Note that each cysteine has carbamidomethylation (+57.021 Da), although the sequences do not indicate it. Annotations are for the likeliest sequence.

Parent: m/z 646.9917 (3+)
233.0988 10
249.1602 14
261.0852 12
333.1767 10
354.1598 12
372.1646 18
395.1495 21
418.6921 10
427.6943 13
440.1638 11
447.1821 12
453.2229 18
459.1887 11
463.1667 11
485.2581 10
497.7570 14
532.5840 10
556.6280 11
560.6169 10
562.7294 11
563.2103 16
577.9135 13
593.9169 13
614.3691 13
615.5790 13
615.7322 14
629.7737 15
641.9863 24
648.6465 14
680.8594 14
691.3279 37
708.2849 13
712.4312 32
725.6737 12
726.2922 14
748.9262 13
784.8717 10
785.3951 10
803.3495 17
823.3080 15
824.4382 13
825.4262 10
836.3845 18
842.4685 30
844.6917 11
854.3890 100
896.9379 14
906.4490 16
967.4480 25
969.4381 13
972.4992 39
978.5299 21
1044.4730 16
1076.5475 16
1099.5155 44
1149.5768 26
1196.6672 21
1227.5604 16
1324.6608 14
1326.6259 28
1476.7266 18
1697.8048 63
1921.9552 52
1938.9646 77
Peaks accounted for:
mz,ion
333.1767,y3
418.6921,y7-H2O++
427.6943,y7++
485.2581,int. LEEL
691.3279,y6
712.4312,b6
784.8717,y13++
824.4382,b7-NH3
836.3845,y7-H2O
854.3890,y7
896.9379,b15++
972.4992,b8
1227.5604,y10
1326.6259,y11
1697.8048,y14
1938.9646,prec
Top candidate: KLEELVEMIYKDDGEK
Estimated confidence: near certain
Formula: C85H139N19O30S | Calculated monoisotopic mass: 1937.9656 Da | Bond coverage: 9 of 15 | Taxon: Mus musculus

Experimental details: The biological material was derived from Mus musculus. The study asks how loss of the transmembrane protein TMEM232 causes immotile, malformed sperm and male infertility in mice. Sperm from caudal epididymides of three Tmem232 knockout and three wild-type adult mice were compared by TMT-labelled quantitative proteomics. Experimental condition: material: sperm from caudal epididymis; time: 8 weeks old; multiplexed genotypes: Tmem232 knockout and wild type. The enzyme used for digestion was trypsin. Source instrument: timsTOF Pro. Fragment m/z values are singly charged equivalents where a charge could be assigned, and as recorded otherwise.